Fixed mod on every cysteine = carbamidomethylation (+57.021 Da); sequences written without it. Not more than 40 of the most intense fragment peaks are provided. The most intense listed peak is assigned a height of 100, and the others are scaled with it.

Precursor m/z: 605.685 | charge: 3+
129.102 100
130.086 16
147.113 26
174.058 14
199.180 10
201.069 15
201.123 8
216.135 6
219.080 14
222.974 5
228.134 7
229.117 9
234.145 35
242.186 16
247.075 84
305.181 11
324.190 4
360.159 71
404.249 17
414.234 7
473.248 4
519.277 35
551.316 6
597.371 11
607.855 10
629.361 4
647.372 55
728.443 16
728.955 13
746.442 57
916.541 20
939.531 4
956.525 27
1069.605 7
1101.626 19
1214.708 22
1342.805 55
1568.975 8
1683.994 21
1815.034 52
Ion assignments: 147.113 -> y1 +K, 234.145 -> y2 +S, 305.181 -> y3 +A, 404.249 -> y4 +V, 519.277 -> y5 +D, 647.372 -> y6 +K, 324.190 -> y6(2+), 746.442 -> y7 +V, 916.541 -> y9 +GI, 1101.626 -> y11 +NA, 551.316 -> y11(2+), 1214.708 -> y12 +I, 607.855 -> y12(2+), 1342.805 -> y13 +K, 728.443 -> y14(2+) +L, 1568.975 -> y15 +L, 1683.994 -> y16 +D, 247.075 -> b2 +MD, 360.159 -> b3 +L, 473.248 -> b4 +L, 956.525 -> b9, 1069.605 -> b10 +I, 129.102 -> y1-H2O, 130.086 -> y1-NH3, 216.135 -> y2-H2O, 629.361 -> y6-H2O, 219.080 -> a2, 1815.034 -> p, 201.123 -> internal DL-CO, 228.134 -> internal IN, 229.117 -> internal DL, 242.186 -> internal LK, 414.234 -> internal KDVA
Peptide matches:
- MDLLKINAGIVKDVASK (confidence 0.99)
Mods: none | Calculated mass: 1814.0336 Da | Intensity explained: 92% | Protein: Malate dehydrogenase (mdh, A0A060HG74) | Species: Nitrososphaera viennensis

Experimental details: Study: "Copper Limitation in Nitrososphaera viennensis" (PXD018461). The sample originates from Nitrososphaera viennensis EN76. The study examines how the soil ammonia-oxidizing archaeon Nitrososphaera viennensis responds to copper limitation induced by the chelator TETA. Transcriptomics compared copper-limited and copper-replete cultures. Proteomics covered only two copper-limited cultures harvested on day 13, with no control proteomes. Conditions of this sample: strain: EN76; material: cells; treatment: copper limitation (TETA chelator); time: 13 days; extract: TRIzol protein extract. The digest was prepared with trypsin. Instrument = Q Exactive Plus. Processing: isotope clusters collapsed and converted to charge 1; other peaks left as measured.